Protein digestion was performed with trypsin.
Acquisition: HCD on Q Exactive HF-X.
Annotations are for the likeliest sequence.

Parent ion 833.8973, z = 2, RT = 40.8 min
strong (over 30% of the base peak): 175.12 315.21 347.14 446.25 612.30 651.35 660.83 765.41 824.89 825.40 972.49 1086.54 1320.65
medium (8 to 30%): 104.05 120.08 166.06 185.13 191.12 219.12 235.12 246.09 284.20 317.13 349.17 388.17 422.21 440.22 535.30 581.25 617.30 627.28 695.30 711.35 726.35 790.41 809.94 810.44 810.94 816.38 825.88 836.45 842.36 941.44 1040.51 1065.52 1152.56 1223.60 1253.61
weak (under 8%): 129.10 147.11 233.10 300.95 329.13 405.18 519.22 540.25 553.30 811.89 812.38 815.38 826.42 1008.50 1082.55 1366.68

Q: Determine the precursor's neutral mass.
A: In daltons, 1665.780, from (m/z − 1.00728) × 2.

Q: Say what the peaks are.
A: 175.12 y1 +R, 540.25 y4 +SYD, 627.28 y5 +S, 726.35 y6 +V, 972.49 y8 +FV, 1086.54 y9 +N, 1223.60 y10 +H, 612.30 y10^2, 1320.65 y11 +P, 660.83 y11^2, 711.35 y12^2 +T, 246.09 b3 +GGM, 581.25 b6 +TPH, 695.30 b7 +N, 941.44 b9 +FV, 1040.51 b10 +V, 329.13 b4-H2O, 824.89 p-H2O^2, 233.10 int. MT, 235.12 int. PH, 349.17 int. PHN, 104.05 Imm-M, 120.08 Imm-F

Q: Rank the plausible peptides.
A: GGMTPHNFVVSSYDR, firm

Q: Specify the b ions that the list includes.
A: b3, b6, b7, b9 and b10.